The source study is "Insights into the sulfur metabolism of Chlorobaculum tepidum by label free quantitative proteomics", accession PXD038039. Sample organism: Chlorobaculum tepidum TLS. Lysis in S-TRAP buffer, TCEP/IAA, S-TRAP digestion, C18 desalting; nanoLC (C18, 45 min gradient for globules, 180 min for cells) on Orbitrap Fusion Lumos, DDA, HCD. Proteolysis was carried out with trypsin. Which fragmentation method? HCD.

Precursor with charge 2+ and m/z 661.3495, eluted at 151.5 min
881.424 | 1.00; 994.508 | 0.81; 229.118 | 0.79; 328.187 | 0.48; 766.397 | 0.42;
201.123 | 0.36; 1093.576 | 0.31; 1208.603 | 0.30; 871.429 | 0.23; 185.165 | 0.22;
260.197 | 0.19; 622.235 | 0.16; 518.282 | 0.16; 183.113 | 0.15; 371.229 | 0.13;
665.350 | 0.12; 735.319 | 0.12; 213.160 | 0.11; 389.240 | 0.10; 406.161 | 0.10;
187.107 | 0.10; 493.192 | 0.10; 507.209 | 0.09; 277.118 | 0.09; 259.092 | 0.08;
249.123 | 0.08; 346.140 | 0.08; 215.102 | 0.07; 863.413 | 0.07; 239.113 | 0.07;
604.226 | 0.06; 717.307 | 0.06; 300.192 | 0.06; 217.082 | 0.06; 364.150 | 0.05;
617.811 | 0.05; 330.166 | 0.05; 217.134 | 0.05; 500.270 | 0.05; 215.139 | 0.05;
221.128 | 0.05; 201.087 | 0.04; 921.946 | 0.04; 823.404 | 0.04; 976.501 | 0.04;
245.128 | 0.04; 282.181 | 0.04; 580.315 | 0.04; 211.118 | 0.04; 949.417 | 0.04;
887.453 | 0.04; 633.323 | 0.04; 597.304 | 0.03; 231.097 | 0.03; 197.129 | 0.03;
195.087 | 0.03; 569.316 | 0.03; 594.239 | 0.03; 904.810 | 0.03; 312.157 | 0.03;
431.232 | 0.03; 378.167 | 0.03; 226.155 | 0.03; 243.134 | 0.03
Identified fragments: 260.20 [y(2)+] | 389.24 [y(3)+] | 518.28 [y(4)+] | 665.35 [y(5)+] | 766.40 [y(6)+] | 881.42 [y(7)+] | 994.51 [y(8)+] | 1093.58 [y(9)+] | 1208.60 [y(10)+] | 229.12 [b(2)+] | 328.19 [b(3)+] | 371.23 [y(3)-H2O+] | 500.27 [y(4)-H2O+] | 863.41 [y(7)-H2O+] | 976.50 [y(8)-H2O+] | 201.12 [a(2)+] | 300.19 [a(3)+] | 185.17 [int VL-CO] | 187.11 [int DV-CO] | 213.16 [int VL] | 215.10 [int DV] | 215.14 [int EI-CO] | 217.08 [int DT] | 221.13 [int TF-CO] | 231.10 [int EE-CO] | 243.13 [int EI] | 249.12 [int TF] | 259.09 [int EE] | 277.12 [int FE] | 312.16 [int LDT-H2O] | 330.17 [int LDT] | 346.14 [int DTF-H2O] | 364.15 [int DTF] | 378.17 [int TFE] | 406.16 [int FEE] | 493.19 [int DTFE] | 507.21 [int TFEE]
Best hit: LDVLDTFEEIK
Posterior probability: 0.99
Error: +2.4 ppm; Matched intensity: 81%; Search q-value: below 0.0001; From protein: Adenylosuccinate synthetase (purA, Q8KAK6); Position in protein: 343-353; Neutral mass: 1320.684 Da; Residues whose order the peaks leave open: I10-K11